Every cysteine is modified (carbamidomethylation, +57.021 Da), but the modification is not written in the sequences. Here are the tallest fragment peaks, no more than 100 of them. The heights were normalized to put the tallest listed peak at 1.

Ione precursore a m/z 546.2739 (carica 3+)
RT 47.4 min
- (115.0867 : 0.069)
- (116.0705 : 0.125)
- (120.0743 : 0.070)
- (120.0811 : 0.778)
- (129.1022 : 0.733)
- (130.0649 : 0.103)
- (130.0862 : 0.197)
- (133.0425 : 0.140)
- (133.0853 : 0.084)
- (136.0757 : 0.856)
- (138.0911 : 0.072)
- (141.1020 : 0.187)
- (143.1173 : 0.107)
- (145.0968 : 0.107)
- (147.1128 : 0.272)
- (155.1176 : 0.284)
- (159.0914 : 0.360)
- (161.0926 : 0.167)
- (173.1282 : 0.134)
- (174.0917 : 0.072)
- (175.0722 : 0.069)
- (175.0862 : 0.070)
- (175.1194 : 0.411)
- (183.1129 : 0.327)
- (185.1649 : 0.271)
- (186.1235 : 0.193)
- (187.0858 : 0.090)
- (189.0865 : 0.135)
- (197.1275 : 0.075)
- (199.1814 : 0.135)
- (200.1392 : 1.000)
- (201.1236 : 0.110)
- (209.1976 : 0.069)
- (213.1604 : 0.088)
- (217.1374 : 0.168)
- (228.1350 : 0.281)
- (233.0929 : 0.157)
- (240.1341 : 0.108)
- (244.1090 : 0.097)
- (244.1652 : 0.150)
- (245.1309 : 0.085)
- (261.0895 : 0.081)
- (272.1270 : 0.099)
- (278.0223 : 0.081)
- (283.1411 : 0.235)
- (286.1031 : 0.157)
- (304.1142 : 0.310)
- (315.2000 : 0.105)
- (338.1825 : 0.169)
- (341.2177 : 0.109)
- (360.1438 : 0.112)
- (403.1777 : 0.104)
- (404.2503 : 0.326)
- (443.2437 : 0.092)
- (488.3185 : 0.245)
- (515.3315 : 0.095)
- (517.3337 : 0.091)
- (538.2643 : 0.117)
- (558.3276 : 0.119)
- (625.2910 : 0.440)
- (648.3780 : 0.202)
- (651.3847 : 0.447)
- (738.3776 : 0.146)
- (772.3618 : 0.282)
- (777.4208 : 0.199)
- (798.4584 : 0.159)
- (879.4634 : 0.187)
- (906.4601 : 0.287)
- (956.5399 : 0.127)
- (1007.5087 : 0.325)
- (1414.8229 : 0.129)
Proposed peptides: {"NLTSDVTEEMLKEK": "99%"}
Molecular formula: C68H117N17O27S
Monoisotopic mass: 1635.8026 Da
Mass error: -1.6 ppm
Explained intensity: 30%
Bonds covered: 8 of 13
Source protein: RRM domain-containing protein (RRG08_046614, A0AAE1E2F1)
Location: 338-351
Taxon: Elysia crispata
Measured neutral mass: 1635.800 Da
Residues the ladder does not order: N1-L2, T3-V6, K12-E13
Fragment matches: y1-H2O at 129.10 | y1-NH3 at 130.09 | y1 at 147.11 | a2 at 200.14 | b2 at 228.14 | int TSD-H2O at 286.10 | int TSD at 304.11 | y3 at 404.25 | y4 at 517.33 | y5 at 648.38 | y6 at 777.42 | y7 at 906.46 | y8 at 1007.51

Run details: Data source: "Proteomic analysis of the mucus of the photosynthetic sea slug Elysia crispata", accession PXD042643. The material is from Elysia crispata. Sample conditions: material: mucus; time: adult. Proteolysis was carried out with trypsin. Instrument: Q Exactive (fragmentation by HCD).